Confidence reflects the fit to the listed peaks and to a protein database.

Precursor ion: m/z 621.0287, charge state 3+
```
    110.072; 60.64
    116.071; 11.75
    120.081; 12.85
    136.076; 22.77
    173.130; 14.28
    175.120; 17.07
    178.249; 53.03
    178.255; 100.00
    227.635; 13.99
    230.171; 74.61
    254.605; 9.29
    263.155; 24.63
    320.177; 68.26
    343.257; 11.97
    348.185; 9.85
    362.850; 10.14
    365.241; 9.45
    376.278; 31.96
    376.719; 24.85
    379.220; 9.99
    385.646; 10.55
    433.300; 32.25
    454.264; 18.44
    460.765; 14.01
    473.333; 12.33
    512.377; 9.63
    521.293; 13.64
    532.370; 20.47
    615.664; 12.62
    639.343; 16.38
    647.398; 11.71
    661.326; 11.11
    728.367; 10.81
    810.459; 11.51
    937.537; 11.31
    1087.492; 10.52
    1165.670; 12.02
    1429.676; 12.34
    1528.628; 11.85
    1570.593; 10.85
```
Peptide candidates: {"[TMT6plex]-SHANIVSIYDVGK[TMT6plex]": "99%"}
Modifications: a TMT 6/10/11-plex tag on the N-terminus and a TMT 6/10/11-plex tag on K13
Precursor error: +7.1 ppm
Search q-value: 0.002
Protein: non-specific serine/threonine protein kinase (Dhaf_3844, B8FS72)
Protein's organism: Desulfitobacterium hafniense
Termini: one end was not made by the enzyme
Labelled peaks: 110.072 = immonium H | 136.076 = immonium Y | 227.635 = b2^2 | 230.171 = cleaved tag | 263.155 = b3^2 | 320.177 = b4^2 | 376.278 = y1 | 376.719 = b5^2 | 433.300 = y2 | 454.264 = b2 | 460.765 = b7-18^2 | 532.370 = y3 | 639.343 = b4 | 647.398 = y4 | 810.459 = y5

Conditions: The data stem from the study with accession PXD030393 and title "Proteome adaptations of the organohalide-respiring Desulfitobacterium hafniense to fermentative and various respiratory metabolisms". Sample organism: Desulfitobacterium hafniense DCB-2. Recorded for this sample: strain: DCB-2; material: cells; extract: OFF-Gel peptide fraction; fraction: 09. enzyme=trypsin. Fragment spectra were generated by HCD and measured on Orbitrap Fusion Lumos.